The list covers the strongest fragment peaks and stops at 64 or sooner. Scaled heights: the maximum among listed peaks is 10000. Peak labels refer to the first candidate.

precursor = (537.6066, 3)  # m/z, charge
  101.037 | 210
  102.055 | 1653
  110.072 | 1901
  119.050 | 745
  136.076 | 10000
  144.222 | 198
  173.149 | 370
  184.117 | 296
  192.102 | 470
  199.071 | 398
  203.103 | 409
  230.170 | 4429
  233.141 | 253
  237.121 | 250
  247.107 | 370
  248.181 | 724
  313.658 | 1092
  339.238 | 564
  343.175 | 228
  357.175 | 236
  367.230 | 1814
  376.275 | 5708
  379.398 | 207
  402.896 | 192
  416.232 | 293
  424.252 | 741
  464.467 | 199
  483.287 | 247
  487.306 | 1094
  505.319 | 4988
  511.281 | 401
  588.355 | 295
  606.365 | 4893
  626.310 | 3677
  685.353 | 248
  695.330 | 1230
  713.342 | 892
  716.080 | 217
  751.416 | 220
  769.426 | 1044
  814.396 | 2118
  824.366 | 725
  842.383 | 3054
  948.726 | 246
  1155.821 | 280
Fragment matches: 102.055 Imm-E | 110.072 Imm-H | 136.076 Imm-Y | 184.117 b1++ | 230.170 intact tag | 313.658 b4++ | 339.238 a1 | 357.175 b5++ | 367.230 b1 | 376.275 y1 | 424.252 b2 | 483.287 a3 | 487.306 y2-H2O | 505.319 y2 | 511.281 b3 | 588.355 y3-H2O | 606.365 y3 | 626.310 b4 | 695.330 b5-H2O | 713.342 b5 | 751.416 y4-H2O | 769.426 y4 | 824.366 b6-H2O | 842.383 b6
Possible peptides:
1. (+229.16)-HGSDSEYTEK(+229.16), probability 0.99
Modified residues: a TMT 6/10/11-plex tag on the N-terminus and a TMT 6/10/11-plex tag on K10
Elemental formula: C63[13C]8H109N15[15N]2O25
Share of listed intensity explained: 86%
Bond coverage: 9 of 9
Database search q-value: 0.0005

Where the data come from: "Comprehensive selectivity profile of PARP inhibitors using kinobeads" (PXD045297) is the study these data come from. The sample was taken from Homo sapiens. Experimental condition: material: lysate mix of HEK293, K-562, HepG2 cells and placenta; method: kinobeads pull-down, TMT labelled. Digested with trypsin.